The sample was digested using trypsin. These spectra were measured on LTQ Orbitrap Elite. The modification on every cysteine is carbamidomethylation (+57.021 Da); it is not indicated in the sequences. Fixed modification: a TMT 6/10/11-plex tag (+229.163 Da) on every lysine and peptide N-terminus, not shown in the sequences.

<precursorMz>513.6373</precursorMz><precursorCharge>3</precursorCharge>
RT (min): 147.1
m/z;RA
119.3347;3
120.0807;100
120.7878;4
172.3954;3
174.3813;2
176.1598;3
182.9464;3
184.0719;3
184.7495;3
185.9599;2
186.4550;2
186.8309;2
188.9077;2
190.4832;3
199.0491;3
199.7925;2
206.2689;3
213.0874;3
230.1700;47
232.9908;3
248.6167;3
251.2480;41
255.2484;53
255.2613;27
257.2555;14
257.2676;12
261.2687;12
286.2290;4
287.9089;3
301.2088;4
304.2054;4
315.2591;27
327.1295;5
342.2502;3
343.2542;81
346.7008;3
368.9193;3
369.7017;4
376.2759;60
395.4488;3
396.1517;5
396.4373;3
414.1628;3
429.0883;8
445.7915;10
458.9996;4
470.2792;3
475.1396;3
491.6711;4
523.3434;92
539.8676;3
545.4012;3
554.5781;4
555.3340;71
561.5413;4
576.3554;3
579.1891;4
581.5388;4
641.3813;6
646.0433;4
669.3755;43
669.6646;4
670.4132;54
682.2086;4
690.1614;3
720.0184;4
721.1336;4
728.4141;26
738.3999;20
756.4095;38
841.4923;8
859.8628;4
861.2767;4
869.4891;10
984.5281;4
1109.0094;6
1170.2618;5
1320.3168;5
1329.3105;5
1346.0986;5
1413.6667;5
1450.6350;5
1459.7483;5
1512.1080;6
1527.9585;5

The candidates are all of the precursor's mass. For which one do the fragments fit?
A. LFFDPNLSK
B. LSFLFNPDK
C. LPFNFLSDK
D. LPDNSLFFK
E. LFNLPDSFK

Answer D: LPDNSLFFK.

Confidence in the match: 99%
Identified fragments: 376.2759 (y1); 523.3434 (y2); 670.4132 (y3); 343.2542 (b1); 555.3340 (b3); 669.3755 (b4); 756.4095 (b5); 869.4891 (b6); 738.3999 (b5-H2O); 315.2591 (a1); 641.3813 (a4); 728.4141 (a5); 841.4923 (a6); 213.0874 (PD internal); 327.1295 (PDN internal); 414.1628 (PDNS internal); 120.0807 (immonium F); 230.1700 (whole tag)